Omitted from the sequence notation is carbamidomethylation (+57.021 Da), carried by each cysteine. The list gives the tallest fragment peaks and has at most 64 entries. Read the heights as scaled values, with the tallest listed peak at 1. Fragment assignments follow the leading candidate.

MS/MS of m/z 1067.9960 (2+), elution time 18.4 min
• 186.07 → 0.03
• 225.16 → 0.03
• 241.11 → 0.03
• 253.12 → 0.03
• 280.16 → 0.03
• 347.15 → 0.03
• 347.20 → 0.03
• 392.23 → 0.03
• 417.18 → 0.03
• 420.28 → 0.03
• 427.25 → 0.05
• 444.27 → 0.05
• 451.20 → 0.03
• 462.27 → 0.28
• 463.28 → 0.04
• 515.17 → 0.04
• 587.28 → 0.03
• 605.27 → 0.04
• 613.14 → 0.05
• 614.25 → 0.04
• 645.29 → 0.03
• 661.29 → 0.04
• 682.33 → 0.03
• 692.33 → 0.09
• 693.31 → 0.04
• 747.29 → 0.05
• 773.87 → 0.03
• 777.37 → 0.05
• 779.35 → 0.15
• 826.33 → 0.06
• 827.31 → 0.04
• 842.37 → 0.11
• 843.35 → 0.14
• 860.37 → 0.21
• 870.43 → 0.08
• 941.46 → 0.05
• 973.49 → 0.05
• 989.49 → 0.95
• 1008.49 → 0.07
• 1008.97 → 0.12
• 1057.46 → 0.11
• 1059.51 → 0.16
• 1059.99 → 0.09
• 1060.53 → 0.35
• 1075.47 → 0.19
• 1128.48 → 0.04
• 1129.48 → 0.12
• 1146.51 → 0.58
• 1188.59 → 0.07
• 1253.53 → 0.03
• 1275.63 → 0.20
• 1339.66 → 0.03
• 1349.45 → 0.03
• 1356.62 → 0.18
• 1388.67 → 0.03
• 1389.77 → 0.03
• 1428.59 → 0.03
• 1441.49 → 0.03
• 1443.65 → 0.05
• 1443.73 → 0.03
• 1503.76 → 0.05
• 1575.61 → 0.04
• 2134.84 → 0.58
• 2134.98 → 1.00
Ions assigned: y(6)-H2O (587.28); b(6)-H2O (614.25); y(7) (692.33); b(7) (747.29); y(8) (779.35); b(8)-H2O (842.37); b(8)-NH3 (843.35); b(8) (860.37); y(10) (989.49); b(10)-H2O (1057.46); y(11) (1060.53); b(10) (1075.47); b(11)-H2O (1128.48); b(11)-NH3 (1129.48); b(11) (1146.51); y(12) (1188.59); y(13) (1275.63); b(13) (1356.62); b(14) (1443.65); parent (2134.98)
Proposed peptides: {"SSQNTNDLSQAPLSSGNSNLT": 0.90}
Mods: none; Molecular formula: C84H139N27O38; Precursor error: +0.0 ppm; Matched intensity: 63%; Bonds covered: 7 of 20; Neutral mass: 2133.977 Da; Cleavage: one end was not made by the enzyme

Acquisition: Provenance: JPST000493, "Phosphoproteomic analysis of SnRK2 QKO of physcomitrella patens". The sample: organism: Physcomitrella patens. Protease: trypsin. These spectra were measured on TripleTOF 5600.